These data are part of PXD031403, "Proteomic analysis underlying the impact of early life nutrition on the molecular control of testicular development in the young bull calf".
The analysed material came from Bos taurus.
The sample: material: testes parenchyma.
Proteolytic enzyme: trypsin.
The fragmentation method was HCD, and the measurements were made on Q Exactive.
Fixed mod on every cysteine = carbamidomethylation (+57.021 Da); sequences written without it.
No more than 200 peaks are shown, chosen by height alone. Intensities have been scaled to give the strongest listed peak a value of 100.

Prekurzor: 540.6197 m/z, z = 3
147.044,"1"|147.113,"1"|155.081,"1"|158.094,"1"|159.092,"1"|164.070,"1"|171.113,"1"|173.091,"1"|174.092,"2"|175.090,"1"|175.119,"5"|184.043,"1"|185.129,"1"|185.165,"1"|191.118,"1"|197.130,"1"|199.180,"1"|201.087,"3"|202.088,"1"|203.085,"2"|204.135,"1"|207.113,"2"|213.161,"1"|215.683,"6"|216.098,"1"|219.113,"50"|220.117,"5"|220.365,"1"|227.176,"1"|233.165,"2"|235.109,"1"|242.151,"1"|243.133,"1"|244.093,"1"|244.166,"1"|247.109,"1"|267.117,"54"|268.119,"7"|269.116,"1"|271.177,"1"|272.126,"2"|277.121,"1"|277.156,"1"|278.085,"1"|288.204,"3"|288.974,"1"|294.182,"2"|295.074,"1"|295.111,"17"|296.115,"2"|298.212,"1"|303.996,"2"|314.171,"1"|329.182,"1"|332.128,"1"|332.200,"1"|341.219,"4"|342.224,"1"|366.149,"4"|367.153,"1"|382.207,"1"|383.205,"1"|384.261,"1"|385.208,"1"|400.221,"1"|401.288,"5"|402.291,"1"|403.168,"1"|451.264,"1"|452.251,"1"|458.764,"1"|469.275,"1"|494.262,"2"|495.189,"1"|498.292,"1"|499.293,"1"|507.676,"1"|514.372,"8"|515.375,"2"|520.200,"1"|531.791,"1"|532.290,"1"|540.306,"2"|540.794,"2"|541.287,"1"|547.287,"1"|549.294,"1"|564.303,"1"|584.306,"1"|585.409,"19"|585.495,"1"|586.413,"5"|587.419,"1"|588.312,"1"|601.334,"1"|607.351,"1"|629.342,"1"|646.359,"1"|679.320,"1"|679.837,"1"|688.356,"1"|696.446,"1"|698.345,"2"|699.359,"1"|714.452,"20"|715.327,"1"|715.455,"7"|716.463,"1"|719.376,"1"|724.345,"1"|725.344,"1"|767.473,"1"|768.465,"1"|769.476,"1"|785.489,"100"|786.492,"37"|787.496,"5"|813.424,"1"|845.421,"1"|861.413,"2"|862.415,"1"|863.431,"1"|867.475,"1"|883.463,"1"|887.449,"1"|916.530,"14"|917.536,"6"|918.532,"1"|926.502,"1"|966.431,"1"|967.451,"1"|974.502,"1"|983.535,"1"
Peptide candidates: {"SQLAFVLYNDQPPK": "likely"}
Fragment annotation: y1 = 147.113; y3++ = 171.113; b2 = 216.098; y2 = 244.166; b3 = 329.182; y3 = 341.219; y3 isotope = 342.224; b4-H2O = 382.207; b4 = 400.221; y4-NH3 = 452.251; y4 = 469.275; b5 = 547.287; y5 = 584.306; b6 = 646.359; y6 = 698.345; y7 = 861.413; y7 isotope = 862.415; y8 = 974.502